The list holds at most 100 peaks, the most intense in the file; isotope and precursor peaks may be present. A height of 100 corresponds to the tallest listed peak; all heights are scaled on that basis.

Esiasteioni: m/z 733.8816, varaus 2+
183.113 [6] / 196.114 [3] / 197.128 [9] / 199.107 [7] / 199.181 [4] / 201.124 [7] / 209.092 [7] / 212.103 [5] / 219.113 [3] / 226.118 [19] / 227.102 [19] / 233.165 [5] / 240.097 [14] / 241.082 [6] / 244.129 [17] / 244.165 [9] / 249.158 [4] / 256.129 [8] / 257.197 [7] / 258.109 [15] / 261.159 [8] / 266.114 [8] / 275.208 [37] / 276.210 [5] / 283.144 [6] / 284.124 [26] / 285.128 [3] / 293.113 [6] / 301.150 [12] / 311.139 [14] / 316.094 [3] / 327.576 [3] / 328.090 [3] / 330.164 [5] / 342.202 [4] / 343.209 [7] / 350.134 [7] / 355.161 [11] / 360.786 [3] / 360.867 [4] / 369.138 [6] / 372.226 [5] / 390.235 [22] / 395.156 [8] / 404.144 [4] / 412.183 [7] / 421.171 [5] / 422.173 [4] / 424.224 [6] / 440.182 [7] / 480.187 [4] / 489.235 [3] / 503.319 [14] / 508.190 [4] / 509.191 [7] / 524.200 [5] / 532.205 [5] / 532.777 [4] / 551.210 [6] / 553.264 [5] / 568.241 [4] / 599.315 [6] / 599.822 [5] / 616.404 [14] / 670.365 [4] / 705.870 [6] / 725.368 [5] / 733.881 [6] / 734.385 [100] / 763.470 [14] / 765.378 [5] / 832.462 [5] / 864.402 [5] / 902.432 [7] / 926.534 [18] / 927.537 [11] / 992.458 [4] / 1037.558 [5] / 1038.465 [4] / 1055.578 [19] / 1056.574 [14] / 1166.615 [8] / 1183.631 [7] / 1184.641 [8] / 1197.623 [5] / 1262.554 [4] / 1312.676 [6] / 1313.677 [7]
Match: GPEQEYFLIDKK
ID confidence: firm, 99%
PTMs: none | Monoisotopic mass: 1465.7453 Da | Intensity explained: 44% | Cleavages seen: 9 of 11 | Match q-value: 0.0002 | Source protein: Glutamine synthetase (glnA, Q8KCK4) | Residues: 200-211 | Observed mass: 1465.749 Da | Residues the ladder does not order: G1-P2
Fragment annotation: 256.13 is a3; 257.20 is y2-H2O; 266.11 is b3-H2O; 275.21 is y2; 276.21 is y2 iso1; 284.12 is b3; 285.13 is b3 iso1; 342.20 is LID internal; 355.16 is PEQ internal; 372.23 is y3-H2O; 390.24 is y3; 395.16 is b4-NH3; 412.18 is b4; 421.17 is QEY internal; 422.17 is EYF-H2O internal; 424.22 is YFL internal; 440.18 is EYF internal; 503.32 is y4; 524.20 is b5-NH3; 553.26 is EYFL internal; 568.24 is QEYF internal; 616.40 is y5; 725.37 is p-NH3^2; 733.88 is p^2; 763.47 is y6; 926.53 is y7; 927.54 is y7 iso1; 1037.56 is y8-H2O; 1055.58 is y8; 1056.57 is y8 iso1; 1166.62 is y9-NH3; 1183.63 is y9; 1184.64 is y9 iso1; 1312.68 is y10; 1313.68 is y10 iso1

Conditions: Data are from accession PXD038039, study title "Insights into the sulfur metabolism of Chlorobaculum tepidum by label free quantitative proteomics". The sample under study is from Chlorobaculum tepidum TLS. Cleaved with trypsin. The spectra were recorded with HCD fragmentation.